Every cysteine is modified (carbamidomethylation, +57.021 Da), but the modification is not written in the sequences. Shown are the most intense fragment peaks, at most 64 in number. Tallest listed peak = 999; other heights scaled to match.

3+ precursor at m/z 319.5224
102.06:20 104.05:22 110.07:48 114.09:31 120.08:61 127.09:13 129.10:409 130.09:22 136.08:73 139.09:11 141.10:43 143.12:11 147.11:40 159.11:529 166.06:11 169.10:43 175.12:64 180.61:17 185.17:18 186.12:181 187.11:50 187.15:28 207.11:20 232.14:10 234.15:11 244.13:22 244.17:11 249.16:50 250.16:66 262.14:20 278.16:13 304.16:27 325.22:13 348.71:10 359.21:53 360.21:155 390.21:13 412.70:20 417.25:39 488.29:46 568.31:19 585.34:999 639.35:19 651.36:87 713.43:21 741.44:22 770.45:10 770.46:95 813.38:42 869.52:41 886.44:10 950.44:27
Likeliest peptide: SVGKPALER
Confidence: 99%
Competing matches: none close
Modified residues: none
Elemental formula: C41H73N13O13
Calculated monoisotopic mass: 955.5451 Da
Intensity explained: 56%
Bond coverage: 8 of 8
Protein match: Dipeptidyl peptidase 3 (DPP3, Q9NY33)
Taxon: Homo sapiens
Precursor neutral mass: 955.545 Da
Interpreted peaks:
175.12 y1+
304.16 y2+
417.25 y3+
488.29 y4+
585.34 y5+
713.43 y6+
770.45 y7+
869.52 y8+
187.11 b2+
568.31 y5-NH3+
169.10 b2-H2O+
159.11 a2+
186.12 int GK
102.06 immonium E

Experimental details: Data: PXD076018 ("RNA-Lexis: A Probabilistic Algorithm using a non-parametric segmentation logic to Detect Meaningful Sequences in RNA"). Derived from Homo sapiens. The digesting enzyme was trypsin. Data were collected on Orbitrap Exploris 480. Fragment m/z values are singly charged equivalents where a charge could be assigned, and as recorded otherwise.